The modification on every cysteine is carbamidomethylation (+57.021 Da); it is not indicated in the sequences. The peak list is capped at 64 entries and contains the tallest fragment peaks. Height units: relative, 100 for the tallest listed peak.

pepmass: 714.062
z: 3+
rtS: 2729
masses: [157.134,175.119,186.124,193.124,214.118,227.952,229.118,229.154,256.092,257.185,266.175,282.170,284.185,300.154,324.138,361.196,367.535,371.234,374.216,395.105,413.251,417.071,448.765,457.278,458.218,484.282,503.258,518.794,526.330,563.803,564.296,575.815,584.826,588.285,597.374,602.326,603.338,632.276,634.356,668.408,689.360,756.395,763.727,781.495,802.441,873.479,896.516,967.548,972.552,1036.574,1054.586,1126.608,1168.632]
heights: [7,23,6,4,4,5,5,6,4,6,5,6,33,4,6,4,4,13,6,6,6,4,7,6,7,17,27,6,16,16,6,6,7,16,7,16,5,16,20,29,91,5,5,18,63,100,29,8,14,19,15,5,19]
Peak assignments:
873.48 → y8+
689.36 → y6+
802.44 → y7+
896.52 → b9+
668.41 → b7+
503.26 → y4+
175.12 → y1+
634.36 → b13++
1036.57 → b11-H2O+
1168.63 → b12+
781.50 → b8+
484.28 → b10++
526.33 → b5+
602.33 → y5+
1054.59 → b11+
972.55 → y9+
967.55 → b10+
448.77 → b9++
597.37 → b6+
584.83 → b12++
575.82 → b12-H2O++
413.25 → b4+
374.22 → y3+
518.79 → b11-H2O++
186.12 → b2+
229.12 → internal LD
300.15 → internal ALD
214.12 → internal NV
Leading candidate: KGQVLAALDASNVAISVEQAR (almost certain)
Modifications: none; Monoisotopic mass: 2139.1648 Da; Matched intensity: 74%; Cleavages seen: 17 of 20; Protein: Efflux transporter, RND family, MFP subunit (MXAN_2968, Q1D846); Position in protein: 96-116; Taxon: Myxococcus xanthus

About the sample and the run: Derived from Myxococcus xanthus DK 1622. Experimental condition: strain: DK1622 derivative. Proteolysis: trypsin. Spectrometer: Q Exactive.